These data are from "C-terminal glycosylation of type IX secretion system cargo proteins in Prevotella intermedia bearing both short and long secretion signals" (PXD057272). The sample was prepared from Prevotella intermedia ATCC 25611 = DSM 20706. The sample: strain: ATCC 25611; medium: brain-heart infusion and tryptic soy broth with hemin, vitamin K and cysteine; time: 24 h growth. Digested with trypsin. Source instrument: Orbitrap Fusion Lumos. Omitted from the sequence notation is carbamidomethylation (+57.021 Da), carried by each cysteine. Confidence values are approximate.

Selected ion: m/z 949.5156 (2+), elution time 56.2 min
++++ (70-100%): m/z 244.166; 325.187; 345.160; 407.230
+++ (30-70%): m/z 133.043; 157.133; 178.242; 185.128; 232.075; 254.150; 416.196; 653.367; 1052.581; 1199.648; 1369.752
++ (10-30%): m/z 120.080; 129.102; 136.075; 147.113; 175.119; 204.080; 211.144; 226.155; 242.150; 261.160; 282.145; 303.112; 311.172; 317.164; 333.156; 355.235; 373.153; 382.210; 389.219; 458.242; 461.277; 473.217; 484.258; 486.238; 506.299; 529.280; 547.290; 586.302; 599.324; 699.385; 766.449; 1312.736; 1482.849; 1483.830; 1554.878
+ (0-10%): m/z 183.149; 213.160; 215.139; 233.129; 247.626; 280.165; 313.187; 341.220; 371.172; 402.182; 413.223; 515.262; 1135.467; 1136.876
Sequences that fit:
1. AICAIGLFGQTIFVYPK	99%
Elemental formula: C91H140N20O22S | Error: -0.3 ppm | Intensity explained: 69% | Bond coverage: 13 of 16 | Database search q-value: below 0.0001 | Stretches of unproven order: A1-I2, G9-T11
Ion assignments: y1 +K at 147.113, y2 +P at 244.166, y3 +Y at 407.230, y4 +V at 506.299, y5 +F at 653.367, y6 +I at 766.449, y9 +GQT at 1052.581, y10 +F at 1199.648, y11 +L at 1312.736, y12 +G at 1369.752, y13 +I at 1482.849, b2 +AI at 185.128, b3 +C at 345.160, b4 +A at 416.196, b5 +I at 529.280, b6 +G at 586.302, b7 +L at 699.385, y1-H2O at 129.102, y2-H2O at 226.155, y3-H2O at 389.219, a2 at 157.133, a3 at 317.164, int(CA-CO) at 204.080, int(TI) at 215.139, int(CA) at 232.075, int(AIG) at 242.150, int(LF) at 261.160, int(FGQ) at 333.156, int(AIGL) at 355.235, int(CAIG) at 402.182, int(ICAI) at 458.242, int(TIFV) at 461.277, imm. F at 120.080, imm. C(cam) at 133.043, imm. Y at 136.075